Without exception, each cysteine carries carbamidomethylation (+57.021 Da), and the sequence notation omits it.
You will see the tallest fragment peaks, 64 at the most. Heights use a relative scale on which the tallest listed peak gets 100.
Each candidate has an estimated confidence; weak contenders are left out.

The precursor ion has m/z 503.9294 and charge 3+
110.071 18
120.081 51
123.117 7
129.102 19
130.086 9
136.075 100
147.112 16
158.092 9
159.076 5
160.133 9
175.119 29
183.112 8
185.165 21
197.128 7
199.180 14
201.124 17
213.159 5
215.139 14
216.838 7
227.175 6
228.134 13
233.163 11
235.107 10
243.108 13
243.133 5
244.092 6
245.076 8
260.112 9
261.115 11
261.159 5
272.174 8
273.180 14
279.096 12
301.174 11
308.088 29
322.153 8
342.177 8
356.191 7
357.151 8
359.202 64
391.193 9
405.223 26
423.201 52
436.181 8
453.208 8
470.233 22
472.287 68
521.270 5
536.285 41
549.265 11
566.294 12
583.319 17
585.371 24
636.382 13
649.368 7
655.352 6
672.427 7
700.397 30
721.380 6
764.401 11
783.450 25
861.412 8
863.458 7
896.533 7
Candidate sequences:
1. LNNQLYDIITM[+15.9949]R (99%)
Mods: oxidation on M11 | Molecular formula: C65H108N18O21S | Theoretical neutral mass: 1508.7657 Da | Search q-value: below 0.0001 | Protein's organism: Danio rerio | Neutral mass: 1508.766 Da | Order taken from the database: L1-N2
Fragment ions: 136.075 is imm Y; 158.092 is y1-NH3; 175.119 is y1; 228.134 is b2; 322.153 is y2; 342.177 is b3; 356.191 is internal NQL; 357.151 is internal NNQ; 359.202 is y3-CH4SO; 423.201 is y3; 453.208 is b4-NH3; 470.233 is b4; 472.287 is y4-CH4SO; 536.285 is y4; 566.294 is b5-NH3; 583.319 is b5; 585.371 is y5-CH4SO; 649.368 is y5; 700.397 is y6-CH4SO; 764.401 is y6; 861.412 is b7; 863.458 is y7-CH4SO

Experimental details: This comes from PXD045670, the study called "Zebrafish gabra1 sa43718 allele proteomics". Derived from Danio rerio. Recorded for this sample: material: whole brain homogenate. Digest: trypsin. Run on Q Exactive.